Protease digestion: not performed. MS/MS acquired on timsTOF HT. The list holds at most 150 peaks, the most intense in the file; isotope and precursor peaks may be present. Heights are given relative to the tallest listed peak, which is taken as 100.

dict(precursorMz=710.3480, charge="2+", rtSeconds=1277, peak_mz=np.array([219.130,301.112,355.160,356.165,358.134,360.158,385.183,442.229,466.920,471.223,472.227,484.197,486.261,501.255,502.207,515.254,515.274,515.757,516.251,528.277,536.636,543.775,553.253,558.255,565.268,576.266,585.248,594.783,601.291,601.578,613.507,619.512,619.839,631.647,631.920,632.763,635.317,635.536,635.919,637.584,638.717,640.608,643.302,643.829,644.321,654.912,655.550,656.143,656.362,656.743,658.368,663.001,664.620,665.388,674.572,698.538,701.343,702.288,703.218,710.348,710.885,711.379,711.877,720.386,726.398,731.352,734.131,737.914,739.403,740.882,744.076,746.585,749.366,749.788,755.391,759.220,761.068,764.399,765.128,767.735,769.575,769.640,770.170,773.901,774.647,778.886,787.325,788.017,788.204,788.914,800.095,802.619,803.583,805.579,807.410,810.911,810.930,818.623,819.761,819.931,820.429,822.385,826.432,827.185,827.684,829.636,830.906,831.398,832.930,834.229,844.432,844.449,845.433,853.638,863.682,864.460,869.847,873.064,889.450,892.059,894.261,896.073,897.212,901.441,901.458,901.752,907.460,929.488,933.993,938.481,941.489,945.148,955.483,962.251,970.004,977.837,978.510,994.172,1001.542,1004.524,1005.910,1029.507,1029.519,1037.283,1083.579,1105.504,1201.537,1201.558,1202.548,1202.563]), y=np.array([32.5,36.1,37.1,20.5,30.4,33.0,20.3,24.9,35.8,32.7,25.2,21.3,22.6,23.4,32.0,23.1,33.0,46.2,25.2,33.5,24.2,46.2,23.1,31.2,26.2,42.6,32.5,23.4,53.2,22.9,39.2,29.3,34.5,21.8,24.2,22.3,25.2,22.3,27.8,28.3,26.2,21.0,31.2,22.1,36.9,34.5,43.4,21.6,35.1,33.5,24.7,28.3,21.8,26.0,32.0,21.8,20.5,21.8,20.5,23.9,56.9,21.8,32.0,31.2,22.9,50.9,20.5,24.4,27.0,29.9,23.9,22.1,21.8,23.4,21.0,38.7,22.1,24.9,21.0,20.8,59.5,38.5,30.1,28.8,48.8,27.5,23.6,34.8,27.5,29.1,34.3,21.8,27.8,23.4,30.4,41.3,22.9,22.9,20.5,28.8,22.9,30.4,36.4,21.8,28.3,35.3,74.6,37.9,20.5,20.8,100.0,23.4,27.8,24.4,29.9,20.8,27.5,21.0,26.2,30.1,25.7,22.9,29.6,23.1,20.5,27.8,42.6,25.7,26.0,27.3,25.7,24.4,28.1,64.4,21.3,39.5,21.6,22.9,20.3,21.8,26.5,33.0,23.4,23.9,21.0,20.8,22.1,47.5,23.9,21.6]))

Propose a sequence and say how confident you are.
MRINESIGQGDLS 0.99

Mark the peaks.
[(219.130, "y2"), (576.266, "y6"), (515.274, "b4"), (644.321, "b5"), (731.352, "b6"), (844.432, "b7"), (901.441, "b8"), (1029.519, "b9"), (515.254, "b9²⁺"), (543.775, "b10²⁺"), (1201.558, "b11"), (601.291, "b11²⁺"), (502.207, "y5-NH3"), (558.255, "y6-H2O"), (826.432, "b7-H2O"), (442.229, "b8-H2O²⁺"), (701.343, "p-H2O²⁺"), (710.348, "p²⁺"), (845.433, "b7 iso1"), (1202.563, "b11 iso1")]

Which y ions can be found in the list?
y2 and y6.

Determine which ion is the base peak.
The ion observed at m/z 844.432 is b7. It represents the first 7 residues (MRINESI), charge 1+.

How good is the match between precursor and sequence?
Using the theoretical m/z of 710.3485, one obtains an error of -0.7 ppm.